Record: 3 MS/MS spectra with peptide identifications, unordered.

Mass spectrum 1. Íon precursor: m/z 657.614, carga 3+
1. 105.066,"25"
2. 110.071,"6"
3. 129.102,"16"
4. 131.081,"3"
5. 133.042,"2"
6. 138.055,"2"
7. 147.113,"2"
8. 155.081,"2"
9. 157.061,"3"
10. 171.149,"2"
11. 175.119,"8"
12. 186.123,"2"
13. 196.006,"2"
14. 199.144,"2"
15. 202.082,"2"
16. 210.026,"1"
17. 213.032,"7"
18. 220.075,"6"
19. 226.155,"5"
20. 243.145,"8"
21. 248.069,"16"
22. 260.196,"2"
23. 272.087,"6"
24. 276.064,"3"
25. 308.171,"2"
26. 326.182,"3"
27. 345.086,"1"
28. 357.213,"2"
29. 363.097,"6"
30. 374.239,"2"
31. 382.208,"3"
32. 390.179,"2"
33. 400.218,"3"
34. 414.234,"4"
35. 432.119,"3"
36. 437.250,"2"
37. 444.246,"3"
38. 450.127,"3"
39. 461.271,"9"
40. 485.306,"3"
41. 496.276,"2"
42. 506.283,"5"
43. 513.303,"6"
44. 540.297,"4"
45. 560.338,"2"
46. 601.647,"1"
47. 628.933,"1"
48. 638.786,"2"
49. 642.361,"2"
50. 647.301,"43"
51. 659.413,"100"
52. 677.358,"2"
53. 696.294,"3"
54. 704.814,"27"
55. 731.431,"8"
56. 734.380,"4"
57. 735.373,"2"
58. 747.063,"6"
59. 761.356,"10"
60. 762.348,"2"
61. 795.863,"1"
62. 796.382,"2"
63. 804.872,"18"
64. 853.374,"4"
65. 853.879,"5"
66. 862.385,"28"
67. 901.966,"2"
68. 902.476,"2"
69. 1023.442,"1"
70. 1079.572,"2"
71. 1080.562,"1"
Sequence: SC[+57.0215]DSLN[+0.9840]NRC[+57.0215]EGSSVQTR (prob. 0.98)
Fragment assignments:
- 175.119: y1
- 677.358: y6
- 734.380: y7
- 1023.442: y9
- 647.301: y11 2+
- 704.814: y12 2+
- 761.356: y13 2+
- 804.872: y14 2+
- 862.385: y15 2+
- 248.069: b2
- 363.097: b3
- 450.127: b4
- 243.145: y4-H2O 2+
- 638.786: y11-NH3 2+
- 696.294: y12-NH3 2+
- 795.863: y14-H2O 2+
- 853.374: y15-H2O 2+
- 853.879: y15-NH3 2+
- 345.086: b3-H2O
- 432.119: b4-H2O
- 220.075: a2
- 276.064: C[+57.0215]D internal
- 133.042: imm C(cam)

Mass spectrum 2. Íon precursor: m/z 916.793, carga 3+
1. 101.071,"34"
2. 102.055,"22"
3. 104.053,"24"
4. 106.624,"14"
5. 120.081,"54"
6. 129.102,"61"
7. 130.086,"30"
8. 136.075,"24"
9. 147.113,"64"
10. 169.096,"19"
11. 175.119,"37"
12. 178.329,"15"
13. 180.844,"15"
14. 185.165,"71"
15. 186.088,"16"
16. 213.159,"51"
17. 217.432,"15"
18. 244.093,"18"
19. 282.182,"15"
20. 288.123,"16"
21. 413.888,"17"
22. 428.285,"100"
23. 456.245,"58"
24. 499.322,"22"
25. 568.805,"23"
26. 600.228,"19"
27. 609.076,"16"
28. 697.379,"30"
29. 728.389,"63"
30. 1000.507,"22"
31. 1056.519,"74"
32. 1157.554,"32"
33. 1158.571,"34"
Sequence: IVENLQSFNEITAMTGDGVNDAPALK as its M+1 isotope (prob. 0.90)
Fragment assignments:
- 147.113: y1
- 428.285: y4
- 499.322: y5
- 728.389: y7
- 1056.519: y11
- 213.159: b2
- 456.245: b4
- 697.379: b6
- 129.102: y1-H2O
- 130.086: y1-NH3
- 1157.554: b10-NH3
- 185.165: a2
- 169.096: AP internal
- 244.093: EN internal
- 282.182: PAL internal
- 101.071: imm Q
- 102.055: imm E
- 104.053: imm M
- 120.081: imm F

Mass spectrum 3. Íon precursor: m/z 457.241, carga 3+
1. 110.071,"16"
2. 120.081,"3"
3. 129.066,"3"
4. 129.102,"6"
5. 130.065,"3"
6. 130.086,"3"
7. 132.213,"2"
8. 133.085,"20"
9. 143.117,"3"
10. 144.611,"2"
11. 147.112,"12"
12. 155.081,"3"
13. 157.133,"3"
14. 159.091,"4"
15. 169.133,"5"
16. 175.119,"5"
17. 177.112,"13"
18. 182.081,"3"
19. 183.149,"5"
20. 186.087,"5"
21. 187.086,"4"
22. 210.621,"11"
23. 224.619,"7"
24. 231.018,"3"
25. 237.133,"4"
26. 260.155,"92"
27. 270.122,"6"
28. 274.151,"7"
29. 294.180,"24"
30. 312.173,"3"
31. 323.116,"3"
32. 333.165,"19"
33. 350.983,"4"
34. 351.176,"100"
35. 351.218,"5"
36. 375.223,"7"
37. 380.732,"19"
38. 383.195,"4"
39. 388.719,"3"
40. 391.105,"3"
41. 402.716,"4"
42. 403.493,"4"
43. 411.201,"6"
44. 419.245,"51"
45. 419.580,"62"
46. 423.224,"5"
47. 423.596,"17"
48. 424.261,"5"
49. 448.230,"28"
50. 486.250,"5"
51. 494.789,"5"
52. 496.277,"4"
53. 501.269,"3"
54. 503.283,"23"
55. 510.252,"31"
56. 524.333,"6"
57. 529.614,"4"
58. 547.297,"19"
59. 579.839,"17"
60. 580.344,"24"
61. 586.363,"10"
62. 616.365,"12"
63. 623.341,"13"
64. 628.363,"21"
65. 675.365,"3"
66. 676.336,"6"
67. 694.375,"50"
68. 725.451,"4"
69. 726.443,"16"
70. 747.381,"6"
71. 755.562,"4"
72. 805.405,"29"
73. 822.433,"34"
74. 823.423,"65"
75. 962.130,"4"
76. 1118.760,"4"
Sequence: HVNPVQ[+0.9840]ALSEFK (prob. 0.99)
Fragment assignments:
- 147.112: y1
- 294.180: y2
- 423.224: y3
- 510.252: y4
- 623.341: y5
- 312.173: y5 2+
- 694.375: y6
- 823.423: y7
- 237.133: b2
- 351.176: b3
- 448.230: b4
- 224.619: b4 2+
- 547.297: b5
- 274.151: b5 2+
- 676.336: b6
- 747.381: b7
- 129.102: y1-H2O
- 130.086: y1-NH3
- 805.405: y7-H2O
- 501.269: y9-H2O 2+
- 333.165: b3-H2O
- 110.071: imm H
- 120.081: imm F

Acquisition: Species: Homo sapiens. The protein sample was treated with trypsin for digestion. MS2 fragmentation method: HCD.